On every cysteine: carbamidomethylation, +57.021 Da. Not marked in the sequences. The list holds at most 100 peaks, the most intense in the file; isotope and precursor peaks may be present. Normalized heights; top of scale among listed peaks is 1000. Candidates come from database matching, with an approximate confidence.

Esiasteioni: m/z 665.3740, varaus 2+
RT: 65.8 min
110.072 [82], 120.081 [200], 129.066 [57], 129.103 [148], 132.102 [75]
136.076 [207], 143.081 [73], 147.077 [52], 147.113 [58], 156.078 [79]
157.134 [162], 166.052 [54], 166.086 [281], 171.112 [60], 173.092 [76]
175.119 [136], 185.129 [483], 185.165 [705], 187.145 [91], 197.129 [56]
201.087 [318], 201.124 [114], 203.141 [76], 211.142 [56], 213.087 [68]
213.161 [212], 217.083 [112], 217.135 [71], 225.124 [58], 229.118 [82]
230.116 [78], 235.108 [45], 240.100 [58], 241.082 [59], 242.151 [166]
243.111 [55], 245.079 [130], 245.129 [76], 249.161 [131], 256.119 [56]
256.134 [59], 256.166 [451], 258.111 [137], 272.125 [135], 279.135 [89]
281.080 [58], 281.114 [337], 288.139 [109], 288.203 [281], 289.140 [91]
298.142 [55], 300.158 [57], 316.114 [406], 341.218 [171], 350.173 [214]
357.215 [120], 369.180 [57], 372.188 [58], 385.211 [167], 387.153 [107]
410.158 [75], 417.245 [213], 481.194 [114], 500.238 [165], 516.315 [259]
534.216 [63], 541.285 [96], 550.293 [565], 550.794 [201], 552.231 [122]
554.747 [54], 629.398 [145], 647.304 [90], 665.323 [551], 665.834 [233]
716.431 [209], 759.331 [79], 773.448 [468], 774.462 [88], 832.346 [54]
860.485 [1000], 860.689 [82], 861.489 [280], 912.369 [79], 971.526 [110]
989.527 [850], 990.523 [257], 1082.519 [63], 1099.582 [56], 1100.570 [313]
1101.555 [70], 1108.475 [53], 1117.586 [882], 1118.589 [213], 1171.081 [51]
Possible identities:
  VIQESGSLVEIR	0.99
PTMs: none; Formula: C57H100N16O20; Calculated mass: 1328.7300 Da; Mass error: +2.6 ppm; Backbone bonds with an ion: 10 of 11; Protein: Large ribosomal subunit protein uL6 (rpl9, Q6DRM3); Organism: Danio rerio; Cleavage: one end was not made by the enzyme; Order taken from the database: V1-I2
What each peak is:
175.119  y1
185.165  a2
201.124  SL internal
213.161  b2
217.083  ES internal
229.118  VE internal
240.100  QE-H2O internal
242.151  IQ internal
258.111  QE internal
288.203  y2
341.218  b3
357.215  GSLV internal
417.245  y3
516.315  y4
550.293  y10-H2O++
550.794  y10-H2O++ iso1
629.398  y5
716.431  y6
773.448  y7
860.485  y8
861.489  y8 iso1
989.527  y9
990.523  y9 iso1
1099.582  y10-H2O
1117.586  y10
1118.589  y10 iso1

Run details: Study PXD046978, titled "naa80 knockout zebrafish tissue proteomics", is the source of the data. Sample organism: Danio rerio. The sample: material: gut; genotype: wild type. Enzyme: trypsin. Instrument: Orbitrap Exploris 480 (fragmentation by HCD).